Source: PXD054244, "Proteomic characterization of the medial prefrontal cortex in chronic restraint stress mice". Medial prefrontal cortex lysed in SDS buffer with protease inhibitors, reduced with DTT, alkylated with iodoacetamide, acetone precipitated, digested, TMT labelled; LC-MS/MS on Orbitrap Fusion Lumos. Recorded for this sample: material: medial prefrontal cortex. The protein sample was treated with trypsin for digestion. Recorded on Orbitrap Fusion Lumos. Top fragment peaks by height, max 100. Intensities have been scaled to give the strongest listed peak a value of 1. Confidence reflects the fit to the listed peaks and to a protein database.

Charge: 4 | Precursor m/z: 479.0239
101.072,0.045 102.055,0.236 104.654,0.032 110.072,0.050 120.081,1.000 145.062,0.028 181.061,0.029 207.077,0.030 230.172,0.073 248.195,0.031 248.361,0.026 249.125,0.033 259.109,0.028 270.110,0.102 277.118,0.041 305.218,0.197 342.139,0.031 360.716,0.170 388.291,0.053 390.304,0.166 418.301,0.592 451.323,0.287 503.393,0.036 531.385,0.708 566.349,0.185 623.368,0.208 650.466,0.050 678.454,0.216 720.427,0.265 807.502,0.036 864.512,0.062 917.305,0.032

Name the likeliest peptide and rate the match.
1. [+304.2071]-LLFEGAGSNPGDK[+304.2071] (confidence 0.99)

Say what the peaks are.
102.055 imm(E)
120.081 imm(F)
145.062 int(GS)
249.125 int(FE-CO)
259.109 int(FE-H2O)
270.110 int(PGD)
277.118 int(FE)
305.218 intact tag
360.716 y4 2+
390.304 a1
418.301 b1
451.323 y1
503.393 a2
531.385 b2
566.349 y2
623.368 y3
650.466 a3
678.454 b3
720.427 y4
807.502 b4
864.512 b5

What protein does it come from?
V-type proton ATPase subunit d 1 (Atp6v0d1, P51863), residues 276 to 288.

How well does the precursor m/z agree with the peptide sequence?
Calculated m/z 479.0211 implies an error of +5.9 ppm.

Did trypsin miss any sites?
None were missed.